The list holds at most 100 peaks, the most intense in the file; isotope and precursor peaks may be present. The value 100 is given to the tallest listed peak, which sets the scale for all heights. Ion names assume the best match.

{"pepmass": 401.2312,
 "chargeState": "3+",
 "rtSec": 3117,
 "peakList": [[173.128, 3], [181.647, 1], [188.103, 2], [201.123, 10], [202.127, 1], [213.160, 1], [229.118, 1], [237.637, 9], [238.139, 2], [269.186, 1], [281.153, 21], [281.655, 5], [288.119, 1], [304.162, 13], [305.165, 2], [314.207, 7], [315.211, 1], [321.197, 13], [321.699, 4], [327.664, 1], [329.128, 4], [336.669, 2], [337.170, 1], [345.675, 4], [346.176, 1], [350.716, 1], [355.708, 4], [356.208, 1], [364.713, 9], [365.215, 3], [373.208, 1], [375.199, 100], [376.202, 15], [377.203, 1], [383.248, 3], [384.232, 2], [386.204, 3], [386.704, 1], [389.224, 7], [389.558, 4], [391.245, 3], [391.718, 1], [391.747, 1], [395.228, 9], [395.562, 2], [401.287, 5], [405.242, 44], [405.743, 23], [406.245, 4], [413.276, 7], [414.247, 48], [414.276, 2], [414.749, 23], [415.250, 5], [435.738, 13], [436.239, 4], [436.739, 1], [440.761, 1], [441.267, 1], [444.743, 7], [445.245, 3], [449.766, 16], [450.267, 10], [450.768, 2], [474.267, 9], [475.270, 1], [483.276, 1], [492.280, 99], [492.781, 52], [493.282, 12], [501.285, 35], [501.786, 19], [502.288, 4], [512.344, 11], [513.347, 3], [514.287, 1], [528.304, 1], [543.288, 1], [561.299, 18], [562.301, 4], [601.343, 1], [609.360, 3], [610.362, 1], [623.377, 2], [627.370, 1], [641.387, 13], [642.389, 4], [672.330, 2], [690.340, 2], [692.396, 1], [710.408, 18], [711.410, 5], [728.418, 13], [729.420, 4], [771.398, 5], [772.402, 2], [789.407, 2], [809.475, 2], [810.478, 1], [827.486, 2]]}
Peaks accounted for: y2 at 304.162 | y3 at 375.199 | y3++ at 188.103 | y4 at 474.267 | y4++ at 237.637 | y5 at 561.299 | y5++ at 281.153 | y6 at 690.340 | y6++ at 345.675 | y7 at 789.407 | y8++ at 444.743 | y9++ at 501.285 | b2 at 201.123 | b3 at 314.207 | b4 at 413.276 | b5 at 512.344 | b6 at 641.387 | b7 at 728.418 | b8 at 827.486 | y5-H2O at 543.288 | y6-H2O at 672.330 | y6-H2O++ at 336.669 | y7-H2O at 771.398 | y7-H2O++ at 386.204 | y8-H2O++ at 435.738 | y9-H2O++ at 492.280 | b6-H2O at 623.377 | b7-H2O at 710.408 | b8-H2O at 809.475 | a2 at 173.128 | parent-H2O+++ at 395.228 | parent++ at 601.343 | int(IV) at 213.160 | int(VE) at 229.118 | int(IVVE) at 441.267 | b2 M+1 at 202.127 | y4++ M+1 at 238.139 | y5++ M+1 at 281.655 | y2 M+1 at 305.165 | b3 M+1 at 315.211 | y6-H2O++ M+1 at 337.170 | y6++ M+1 at 346.176 | y3 M+1 at 376.202 | y3 M+2 at 377.203 | y7-H2O++ M+1 at 386.704 | parent-H2O+++ M+1 at 395.562 | b4 M+1 at 414.276 | y8-H2O++ M+1 at 436.239 | y8-H2O++ M+2 at 436.739 | y8++ M+1 at 445.245 | y4 M+1 at 475.270 | y9-H2O++ M+1 at 492.781 | y9-H2O++ M+2 at 493.282 | y9++ M+1 at 501.786 | y9++ M+2 at 502.288 | b5 M+1 at 513.347 | y5 M+1 at 562.301 | b6 M+1 at 642.389 | b7-H2O M+1 at 711.410 | b7 M+1 at 729.420 | y7-H2O M+1 at 772.402 | b8-H2O M+1 at 810.478
Top candidate: SLIVVESVAER
Confidence: 99%
PTMs: none; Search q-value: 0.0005; Order not fixed by the main ion series: S1-L2, E10-R11

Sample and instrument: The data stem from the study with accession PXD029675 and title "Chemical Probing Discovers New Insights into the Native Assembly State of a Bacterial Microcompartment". The sample originates from Salmonella enterica subsp. enterica serovar Typhimurium str. LT2. Sample details: strain: LT2; treatment: DSSO cross-linker. Protease: trypsin. Fragmentation by CID; spectra measured on Orbitrap Fusion Lumos.